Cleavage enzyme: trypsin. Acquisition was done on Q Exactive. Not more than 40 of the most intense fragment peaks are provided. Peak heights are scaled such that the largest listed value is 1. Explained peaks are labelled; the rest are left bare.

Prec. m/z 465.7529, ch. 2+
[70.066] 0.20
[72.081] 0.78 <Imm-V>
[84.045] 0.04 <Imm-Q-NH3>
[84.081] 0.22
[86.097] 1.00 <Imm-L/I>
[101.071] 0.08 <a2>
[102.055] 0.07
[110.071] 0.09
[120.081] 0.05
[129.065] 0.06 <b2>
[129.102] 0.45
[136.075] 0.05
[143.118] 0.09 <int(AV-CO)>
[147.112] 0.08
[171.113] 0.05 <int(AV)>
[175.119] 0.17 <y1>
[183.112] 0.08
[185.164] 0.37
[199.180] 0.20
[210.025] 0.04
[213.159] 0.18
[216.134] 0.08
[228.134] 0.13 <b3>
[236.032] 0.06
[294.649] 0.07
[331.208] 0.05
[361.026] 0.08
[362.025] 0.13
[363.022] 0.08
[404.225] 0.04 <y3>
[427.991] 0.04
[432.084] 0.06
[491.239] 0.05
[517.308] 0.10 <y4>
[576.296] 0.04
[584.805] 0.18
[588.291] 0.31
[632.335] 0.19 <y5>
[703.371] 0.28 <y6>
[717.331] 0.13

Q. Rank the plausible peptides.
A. GAVADLQTR
ID confidence: 99%

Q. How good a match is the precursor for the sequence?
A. Theoretical m/z = 465.7538, thus error = -1.9 ppm.

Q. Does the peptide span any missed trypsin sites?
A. Missed sites: 0.

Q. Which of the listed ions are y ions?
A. y1, y3, y4, y5 and y6.

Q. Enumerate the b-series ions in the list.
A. b2 and b3.